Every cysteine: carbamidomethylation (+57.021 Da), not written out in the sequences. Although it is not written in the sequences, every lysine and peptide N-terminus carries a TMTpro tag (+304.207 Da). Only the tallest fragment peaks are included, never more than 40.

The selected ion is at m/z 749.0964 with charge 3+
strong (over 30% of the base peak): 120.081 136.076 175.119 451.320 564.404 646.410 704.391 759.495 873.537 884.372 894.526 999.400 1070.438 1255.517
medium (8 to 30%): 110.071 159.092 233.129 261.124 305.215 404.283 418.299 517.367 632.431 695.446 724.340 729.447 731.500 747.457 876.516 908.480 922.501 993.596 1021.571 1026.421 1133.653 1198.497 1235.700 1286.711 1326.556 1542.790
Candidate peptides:
1) LELSFVNSDLQMLK: 0.99
Monoisotopic mass: 2244.2685 Da
Precursor mass error: -0.5 ppm
Organism: Rattus norvegicus
Residues whose order the peaks leave open: E2-S4, N7-Q11
Fragment annotation: y1 +K 451.320, y2 +L 564.404, y3 +M 695.446, b1 +L 418.299, b4 +ELS 747.457, b5 +F 894.526, b6 +V 993.596, b4-18 729.447, b5-18 876.516, a3 632.431, imm(F) 120.081, whole tag 305.215

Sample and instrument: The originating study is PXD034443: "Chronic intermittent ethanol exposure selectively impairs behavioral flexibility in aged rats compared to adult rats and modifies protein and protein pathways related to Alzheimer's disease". Sample species: Rattus norvegicus. The protease used was trypsin. The experiment used Q Exactive HF as its mass spectrometer.